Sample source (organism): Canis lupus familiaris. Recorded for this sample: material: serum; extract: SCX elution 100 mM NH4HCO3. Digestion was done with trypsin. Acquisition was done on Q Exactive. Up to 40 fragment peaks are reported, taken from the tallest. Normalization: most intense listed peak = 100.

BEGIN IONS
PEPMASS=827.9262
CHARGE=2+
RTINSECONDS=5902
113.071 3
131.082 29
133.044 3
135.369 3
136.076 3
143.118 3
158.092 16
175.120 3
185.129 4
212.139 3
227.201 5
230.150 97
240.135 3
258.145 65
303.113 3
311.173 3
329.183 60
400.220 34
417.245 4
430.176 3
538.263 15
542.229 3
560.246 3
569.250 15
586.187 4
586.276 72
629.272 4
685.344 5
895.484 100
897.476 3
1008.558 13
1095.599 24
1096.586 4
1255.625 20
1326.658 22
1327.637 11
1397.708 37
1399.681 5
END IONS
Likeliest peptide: (cam)-TVAAC(cam)SLPIVPGPC(cam)R [0.60]
Neutral mass: 1653.838 Da
Fragment matches:
* 895.48 = y8
* 230.15 = a2
* 586.28 = y5
* 258.15 = b2
* 329.18 = b3
* 1397.71 = y13
* 400.22 = b4
* 131.08 = a1
* 1095.60 = y10
* 1326.66 = y12
* 1255.63 = y11
* 158.09 = y1-NH3
* 569.25 = y5-NH3
* 1008.56 = y9
* 685.34 = y6
* 629.27 = b6-H2O
* 175.12 = y1
* 133.04 = imm C(cam)
* 240.14 = b2-H2O
* 303.11 = int AAC(cam)
* 560.25 = b5
* 311.17 = b3-H2O